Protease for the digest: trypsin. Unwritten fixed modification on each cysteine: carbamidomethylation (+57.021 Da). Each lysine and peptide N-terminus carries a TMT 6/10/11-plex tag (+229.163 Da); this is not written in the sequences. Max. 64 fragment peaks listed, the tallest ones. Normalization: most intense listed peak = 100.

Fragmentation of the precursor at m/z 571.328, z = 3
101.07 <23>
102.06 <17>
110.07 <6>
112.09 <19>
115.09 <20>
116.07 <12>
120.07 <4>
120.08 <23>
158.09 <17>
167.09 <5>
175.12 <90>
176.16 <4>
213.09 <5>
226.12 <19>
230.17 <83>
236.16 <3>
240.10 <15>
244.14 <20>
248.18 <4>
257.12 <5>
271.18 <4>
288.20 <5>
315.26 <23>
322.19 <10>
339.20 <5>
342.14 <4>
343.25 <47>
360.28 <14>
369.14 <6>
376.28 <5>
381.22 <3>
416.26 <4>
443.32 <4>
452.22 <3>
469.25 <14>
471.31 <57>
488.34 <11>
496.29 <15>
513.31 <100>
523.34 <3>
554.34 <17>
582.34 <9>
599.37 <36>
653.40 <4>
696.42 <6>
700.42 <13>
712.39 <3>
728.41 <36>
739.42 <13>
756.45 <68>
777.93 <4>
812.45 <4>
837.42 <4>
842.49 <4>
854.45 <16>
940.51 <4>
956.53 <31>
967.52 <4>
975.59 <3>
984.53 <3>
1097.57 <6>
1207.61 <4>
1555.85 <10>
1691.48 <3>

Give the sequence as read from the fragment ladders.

The precursor ion (m/z 571.328, charge 3+) has a neutral mass of 1710.962 Da.

y ladder as read from the C-terminus, with water plus a proton (19.018) as the base:
y1 175.12: +156.10 = R
y2 288.20: +113.08 = L/I
y3 416.26: +128.06 = Q
y4 513.31: +97.05 = P
y6 756.45: +243.14 = perhaps R + S (order unknown)
From the final y ion to the full peptide (MH+): 955.52 = a gap that this step does not resolve

b ions read from the N-terminal end; the starting point is a proton (1.007):
b1 343.25: +342.24 = L/I with the terminal +229.16
b2 471.31: +128.06 = Q
b3 599.37: +128.06 = Q
b4 728.41: +129.04 = E
b6 956.53: +228.12 = perhaps D + L/I, or E + V (order unknown)

From these steps alone: LQQE[gap 228.12][gap 243.14]PQLR. Mass does not tell L from I, so L stands for either.

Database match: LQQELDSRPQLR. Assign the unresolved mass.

Gap 228.12 -> LD (228.111)
Gap 243.14 -> SR (243.133)
Calculated mass 1710.958 Da; observed 1710.962 Da.

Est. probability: 0.99
Fragment assignments:
101.07 → immonium Q
102.06 → immonium E
112.09 → immonium R-NH3
158.09 → y1-NH3
175.12 → y1
226.12 → internal-PQ
230.17 → tag ion
244.14 → internal-SR
257.12 → internal-QQ
271.18 → y2-NH3
288.20 → y2
315.26 → a1
339.20 → internal-PQL
343.25 → b1
416.26 → y3
443.32 → a2
469.25 → internal-SRPQ
471.31 → b2
496.29 → y4-NH3
513.31 → y4
582.34 → b3-NH3
599.37 → b3
700.42 → a4
728.41 → b4
739.42 → y6-NH3
756.45 → y6
854.45 → y7-NH3
956.53 → b6